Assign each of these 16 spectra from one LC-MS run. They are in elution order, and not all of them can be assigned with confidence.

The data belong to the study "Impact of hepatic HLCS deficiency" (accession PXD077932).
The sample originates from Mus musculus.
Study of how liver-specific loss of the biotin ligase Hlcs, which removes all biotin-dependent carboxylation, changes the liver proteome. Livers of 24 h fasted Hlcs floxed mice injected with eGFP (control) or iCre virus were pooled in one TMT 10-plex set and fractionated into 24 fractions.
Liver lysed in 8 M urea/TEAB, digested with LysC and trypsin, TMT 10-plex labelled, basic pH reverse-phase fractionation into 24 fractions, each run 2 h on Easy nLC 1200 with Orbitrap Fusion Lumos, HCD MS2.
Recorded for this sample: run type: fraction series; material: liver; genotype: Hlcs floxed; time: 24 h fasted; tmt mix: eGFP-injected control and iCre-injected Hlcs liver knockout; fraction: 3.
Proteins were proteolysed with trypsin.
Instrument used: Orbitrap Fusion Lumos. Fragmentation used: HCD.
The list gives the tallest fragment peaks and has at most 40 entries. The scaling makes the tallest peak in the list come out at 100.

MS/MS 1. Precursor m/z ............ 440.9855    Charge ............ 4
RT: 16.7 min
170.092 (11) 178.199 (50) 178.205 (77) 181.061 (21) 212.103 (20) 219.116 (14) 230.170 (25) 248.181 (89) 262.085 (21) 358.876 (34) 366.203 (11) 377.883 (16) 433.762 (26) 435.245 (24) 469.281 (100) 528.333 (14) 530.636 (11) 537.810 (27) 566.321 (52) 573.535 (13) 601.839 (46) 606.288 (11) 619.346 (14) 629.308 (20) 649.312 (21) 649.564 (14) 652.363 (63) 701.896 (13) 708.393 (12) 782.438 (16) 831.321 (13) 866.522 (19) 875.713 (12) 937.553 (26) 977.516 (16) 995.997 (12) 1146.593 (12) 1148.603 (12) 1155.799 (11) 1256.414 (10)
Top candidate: unknown

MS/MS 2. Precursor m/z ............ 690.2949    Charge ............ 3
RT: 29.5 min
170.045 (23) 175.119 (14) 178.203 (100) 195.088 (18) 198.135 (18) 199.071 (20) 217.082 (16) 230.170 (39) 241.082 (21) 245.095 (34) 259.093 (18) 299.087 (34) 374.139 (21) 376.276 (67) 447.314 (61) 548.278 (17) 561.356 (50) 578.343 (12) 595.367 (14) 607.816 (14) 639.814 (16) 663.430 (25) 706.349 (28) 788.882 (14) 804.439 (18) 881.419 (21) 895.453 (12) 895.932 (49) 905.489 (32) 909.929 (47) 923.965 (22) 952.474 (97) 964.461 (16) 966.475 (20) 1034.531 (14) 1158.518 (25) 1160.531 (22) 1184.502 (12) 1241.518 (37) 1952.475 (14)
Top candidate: no reliable match

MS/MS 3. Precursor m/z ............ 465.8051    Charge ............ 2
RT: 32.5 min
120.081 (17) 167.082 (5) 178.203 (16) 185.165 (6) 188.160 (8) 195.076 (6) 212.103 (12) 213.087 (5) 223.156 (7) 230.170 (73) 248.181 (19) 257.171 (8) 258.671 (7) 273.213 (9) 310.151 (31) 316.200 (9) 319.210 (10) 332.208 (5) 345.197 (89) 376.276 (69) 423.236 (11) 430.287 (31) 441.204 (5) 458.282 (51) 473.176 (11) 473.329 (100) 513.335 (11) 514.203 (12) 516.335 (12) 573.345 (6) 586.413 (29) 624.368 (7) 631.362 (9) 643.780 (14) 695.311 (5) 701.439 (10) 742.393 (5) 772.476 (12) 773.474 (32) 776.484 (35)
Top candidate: no reliable match

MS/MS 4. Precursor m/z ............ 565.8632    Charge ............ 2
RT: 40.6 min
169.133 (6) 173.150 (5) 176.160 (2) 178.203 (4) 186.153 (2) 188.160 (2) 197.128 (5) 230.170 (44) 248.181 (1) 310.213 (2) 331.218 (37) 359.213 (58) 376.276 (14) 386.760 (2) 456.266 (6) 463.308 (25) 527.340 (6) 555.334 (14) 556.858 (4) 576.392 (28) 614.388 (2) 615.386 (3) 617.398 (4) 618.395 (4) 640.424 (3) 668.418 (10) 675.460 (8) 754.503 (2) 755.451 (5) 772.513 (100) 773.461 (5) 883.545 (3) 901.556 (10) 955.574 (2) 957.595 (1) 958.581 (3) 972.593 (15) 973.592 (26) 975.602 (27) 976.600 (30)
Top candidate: (ac)-RRLSLSK(tmt) (unlikely)
Annotated peaks: 376.276 y1; 463.308 y2; 576.392 y3; 555.334 b4; 668.418 b5; 755.451 b6; 527.340 a4; 640.424 a5; 556.858 prec-H2O^2+; 230.170 cleaved tag

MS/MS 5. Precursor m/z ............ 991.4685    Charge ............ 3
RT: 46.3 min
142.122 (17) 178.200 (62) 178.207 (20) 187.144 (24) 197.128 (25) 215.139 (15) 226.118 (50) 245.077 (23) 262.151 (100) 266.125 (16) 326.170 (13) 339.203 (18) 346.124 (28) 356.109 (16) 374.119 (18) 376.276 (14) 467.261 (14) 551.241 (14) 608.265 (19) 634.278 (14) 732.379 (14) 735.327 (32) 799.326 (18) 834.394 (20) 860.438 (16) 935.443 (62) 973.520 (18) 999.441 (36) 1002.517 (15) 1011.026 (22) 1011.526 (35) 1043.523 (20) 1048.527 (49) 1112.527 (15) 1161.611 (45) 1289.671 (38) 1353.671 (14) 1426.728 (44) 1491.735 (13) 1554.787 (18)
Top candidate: no peptide assigned

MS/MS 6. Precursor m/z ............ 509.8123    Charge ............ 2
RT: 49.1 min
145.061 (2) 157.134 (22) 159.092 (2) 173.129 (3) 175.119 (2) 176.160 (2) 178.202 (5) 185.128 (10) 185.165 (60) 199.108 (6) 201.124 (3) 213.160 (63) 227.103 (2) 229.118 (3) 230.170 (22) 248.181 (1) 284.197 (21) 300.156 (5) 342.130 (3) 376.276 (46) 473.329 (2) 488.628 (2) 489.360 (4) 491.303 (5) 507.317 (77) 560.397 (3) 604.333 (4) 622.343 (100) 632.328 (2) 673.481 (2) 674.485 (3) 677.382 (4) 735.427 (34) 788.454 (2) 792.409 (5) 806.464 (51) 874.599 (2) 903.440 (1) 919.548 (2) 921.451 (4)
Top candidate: (ac)-M(ox)GVAIIK(tmt) (unlikely)
Annotated peaks: 376.276 y1; 489.360 y2; 673.481 y4; 230.170 cleaved tag

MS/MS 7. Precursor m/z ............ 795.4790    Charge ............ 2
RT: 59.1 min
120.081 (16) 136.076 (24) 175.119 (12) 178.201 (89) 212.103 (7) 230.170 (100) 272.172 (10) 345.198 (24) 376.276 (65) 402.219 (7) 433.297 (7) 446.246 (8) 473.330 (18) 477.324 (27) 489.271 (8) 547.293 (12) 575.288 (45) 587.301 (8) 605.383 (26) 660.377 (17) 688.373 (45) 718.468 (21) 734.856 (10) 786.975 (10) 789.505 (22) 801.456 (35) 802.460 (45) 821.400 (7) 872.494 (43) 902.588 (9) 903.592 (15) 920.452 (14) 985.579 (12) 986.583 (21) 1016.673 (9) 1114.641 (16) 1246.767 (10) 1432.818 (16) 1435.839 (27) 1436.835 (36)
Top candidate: (tmt)-DTELLALQTK(tmt) (confident)
Annotated peaks: 376.276 y1; 477.324 y2; 605.383 y3; 718.468 y4; 789.505 y5; 902.588 y6; 345.198 b1; 446.246 b2; 575.288 b3; 688.373 b4; 801.456 b5; 872.494 b6; 985.579 b7; 547.293 a3; 660.377 a4; 786.975 prec-NH3^2+; 230.170 cleaved tag

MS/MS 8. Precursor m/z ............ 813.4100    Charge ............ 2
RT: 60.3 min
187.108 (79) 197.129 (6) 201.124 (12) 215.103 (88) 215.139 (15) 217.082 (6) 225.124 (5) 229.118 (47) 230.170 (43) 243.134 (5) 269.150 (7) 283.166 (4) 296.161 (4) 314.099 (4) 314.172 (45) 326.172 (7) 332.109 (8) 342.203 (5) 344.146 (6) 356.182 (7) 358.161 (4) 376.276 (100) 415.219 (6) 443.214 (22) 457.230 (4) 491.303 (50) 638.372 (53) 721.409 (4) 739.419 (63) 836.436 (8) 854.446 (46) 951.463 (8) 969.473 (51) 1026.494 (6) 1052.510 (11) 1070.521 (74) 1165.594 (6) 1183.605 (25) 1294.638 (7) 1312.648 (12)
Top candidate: unknown

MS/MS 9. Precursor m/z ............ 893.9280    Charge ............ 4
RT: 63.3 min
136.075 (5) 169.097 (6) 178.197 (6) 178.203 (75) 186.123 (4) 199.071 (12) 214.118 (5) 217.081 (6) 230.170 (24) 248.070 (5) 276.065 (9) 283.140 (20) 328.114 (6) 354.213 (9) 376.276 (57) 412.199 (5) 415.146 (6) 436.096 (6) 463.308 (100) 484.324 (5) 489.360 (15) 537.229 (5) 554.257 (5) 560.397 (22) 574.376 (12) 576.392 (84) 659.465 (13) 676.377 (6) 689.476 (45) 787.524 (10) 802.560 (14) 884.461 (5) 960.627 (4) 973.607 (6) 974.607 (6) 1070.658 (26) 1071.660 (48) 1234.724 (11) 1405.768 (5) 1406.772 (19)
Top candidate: none found

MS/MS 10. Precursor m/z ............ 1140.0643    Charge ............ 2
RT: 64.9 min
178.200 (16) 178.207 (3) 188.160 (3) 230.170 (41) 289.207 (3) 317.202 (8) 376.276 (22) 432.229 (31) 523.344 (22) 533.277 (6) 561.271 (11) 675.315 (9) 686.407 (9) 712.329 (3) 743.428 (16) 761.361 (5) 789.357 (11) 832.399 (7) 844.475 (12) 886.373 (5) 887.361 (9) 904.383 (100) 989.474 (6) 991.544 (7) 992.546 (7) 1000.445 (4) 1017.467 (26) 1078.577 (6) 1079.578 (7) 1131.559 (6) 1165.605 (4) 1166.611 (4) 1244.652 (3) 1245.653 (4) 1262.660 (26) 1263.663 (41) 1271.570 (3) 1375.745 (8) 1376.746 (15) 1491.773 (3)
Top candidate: (tmt)-SDENNDLPSSFTGYFK(tmt) (confident)
Annotated peaks: 376.276 y1; 523.344 y2; 686.407 y3; 743.428 y4; 844.475 y5; 991.544 y6; 1078.577 y7; 1165.605 y8; 1262.660 y9; 1375.745 y10; 317.202 b1; 432.229 b2; 561.271 b3; 675.315 b4; 789.357 b5; 904.383 b6; 1017.467 b7; 1244.652 y9-H2O; 886.373 b6-H2O; 887.361 b6-NH3; 1000.445 b7-NH3; 289.207 a1; 533.277 a3; 761.361 a5; 989.474 a7; 1131.559 prec-NH3^2+; 230.170 cleaved tag; 992.546 y6 isotope; 1166.611 y8 isotope; 1245.653 y9-H2O isotope; 1263.663 y9 isotope

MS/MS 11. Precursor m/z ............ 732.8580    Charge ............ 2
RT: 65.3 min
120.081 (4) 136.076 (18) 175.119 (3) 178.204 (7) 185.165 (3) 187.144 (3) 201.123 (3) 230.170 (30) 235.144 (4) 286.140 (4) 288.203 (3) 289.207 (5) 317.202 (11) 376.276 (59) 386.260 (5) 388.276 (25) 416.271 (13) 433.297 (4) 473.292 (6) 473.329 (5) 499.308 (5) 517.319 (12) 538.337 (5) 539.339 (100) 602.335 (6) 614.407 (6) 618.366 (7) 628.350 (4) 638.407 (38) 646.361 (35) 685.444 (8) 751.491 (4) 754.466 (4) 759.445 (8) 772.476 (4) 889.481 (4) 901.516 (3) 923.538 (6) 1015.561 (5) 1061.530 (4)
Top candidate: unknown

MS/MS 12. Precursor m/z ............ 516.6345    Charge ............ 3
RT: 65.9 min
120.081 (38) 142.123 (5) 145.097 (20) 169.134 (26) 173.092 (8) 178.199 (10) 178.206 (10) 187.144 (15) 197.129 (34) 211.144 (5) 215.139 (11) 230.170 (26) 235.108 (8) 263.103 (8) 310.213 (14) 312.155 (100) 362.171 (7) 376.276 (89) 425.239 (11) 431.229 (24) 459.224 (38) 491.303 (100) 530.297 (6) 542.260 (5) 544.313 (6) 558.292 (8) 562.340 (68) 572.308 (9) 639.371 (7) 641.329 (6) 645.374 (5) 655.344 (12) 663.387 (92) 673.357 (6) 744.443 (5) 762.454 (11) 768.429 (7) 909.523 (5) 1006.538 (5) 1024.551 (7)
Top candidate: no confident match

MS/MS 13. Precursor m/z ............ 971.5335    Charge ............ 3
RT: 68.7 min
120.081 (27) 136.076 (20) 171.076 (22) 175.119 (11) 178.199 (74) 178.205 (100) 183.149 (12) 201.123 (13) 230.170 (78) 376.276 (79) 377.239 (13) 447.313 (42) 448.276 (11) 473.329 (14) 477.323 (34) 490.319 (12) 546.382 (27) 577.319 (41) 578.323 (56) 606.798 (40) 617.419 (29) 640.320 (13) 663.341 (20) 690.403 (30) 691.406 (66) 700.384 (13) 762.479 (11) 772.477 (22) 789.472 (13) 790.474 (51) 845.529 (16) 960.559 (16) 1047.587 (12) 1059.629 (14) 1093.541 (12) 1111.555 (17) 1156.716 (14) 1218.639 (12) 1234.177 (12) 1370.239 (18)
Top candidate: (tmt)-GTHM(ox)GPSEIGLLATVGVTEVEVNK(tmt) (possible)
Annotated peaks: 376.276 y1; 490.319 y2; 1047.587 y7; 606.798 b10^2+; 663.341 b11^2+; 230.170 cleaved tag

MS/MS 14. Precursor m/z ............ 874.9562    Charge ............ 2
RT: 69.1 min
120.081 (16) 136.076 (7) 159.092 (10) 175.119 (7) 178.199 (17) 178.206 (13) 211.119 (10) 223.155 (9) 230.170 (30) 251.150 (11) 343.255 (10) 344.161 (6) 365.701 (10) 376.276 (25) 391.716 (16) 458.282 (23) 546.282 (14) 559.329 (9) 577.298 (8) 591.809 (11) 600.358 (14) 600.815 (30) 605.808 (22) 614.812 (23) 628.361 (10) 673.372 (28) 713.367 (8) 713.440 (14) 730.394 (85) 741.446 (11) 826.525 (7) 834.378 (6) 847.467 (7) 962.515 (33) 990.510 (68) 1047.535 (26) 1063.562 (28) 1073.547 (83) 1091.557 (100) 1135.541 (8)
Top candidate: (tmt)-LDTNGPYTHLIEF (probable)
Annotated peaks: 343.255 b1; 458.282 b2; 559.329 b3; 673.372 b4; 730.394 b5; 990.510 b7; 1091.557 b8; 614.812 b9^2+; 713.367 b5-NH3; 1073.547 b8-H2O; 605.808 b9-H2O^2+; 962.515 a7; 1063.562 a8; 223.155 internal HL-CO; 251.150 internal HL; 120.081 Imm-F; 136.076 Imm-Y; 230.170 cleaved tag

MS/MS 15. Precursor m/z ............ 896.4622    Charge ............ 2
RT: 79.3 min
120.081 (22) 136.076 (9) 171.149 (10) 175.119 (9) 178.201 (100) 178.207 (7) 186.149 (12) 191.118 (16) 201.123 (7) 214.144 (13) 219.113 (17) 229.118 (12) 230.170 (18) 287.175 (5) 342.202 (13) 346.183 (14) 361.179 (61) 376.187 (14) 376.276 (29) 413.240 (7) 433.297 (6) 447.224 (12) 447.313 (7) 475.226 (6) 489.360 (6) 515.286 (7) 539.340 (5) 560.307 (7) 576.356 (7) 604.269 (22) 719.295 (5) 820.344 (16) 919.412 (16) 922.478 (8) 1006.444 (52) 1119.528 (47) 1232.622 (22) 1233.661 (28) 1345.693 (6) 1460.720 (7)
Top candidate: unassigned

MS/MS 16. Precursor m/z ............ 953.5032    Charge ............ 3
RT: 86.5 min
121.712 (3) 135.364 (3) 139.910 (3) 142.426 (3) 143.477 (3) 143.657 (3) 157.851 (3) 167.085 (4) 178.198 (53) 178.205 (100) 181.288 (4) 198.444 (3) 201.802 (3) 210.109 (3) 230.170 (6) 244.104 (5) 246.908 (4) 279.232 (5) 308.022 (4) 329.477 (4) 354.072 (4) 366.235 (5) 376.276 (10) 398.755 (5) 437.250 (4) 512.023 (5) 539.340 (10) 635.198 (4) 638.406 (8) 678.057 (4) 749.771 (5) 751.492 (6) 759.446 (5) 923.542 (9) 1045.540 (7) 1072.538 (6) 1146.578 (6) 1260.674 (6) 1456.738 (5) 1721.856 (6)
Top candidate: unassigned
Several fragments fit a peptide of similar m/z: (tmt)-SVTELNGDTITNTM(ox)TLGDIVYK(tmt), 3+, precursor 953.84. Ions: 376.276 y1; 539.340 y2; 638.406 y3; 751.492 y4; 759.446 b5; 923.542 y6; 1045.540 b8; 1146.578 b9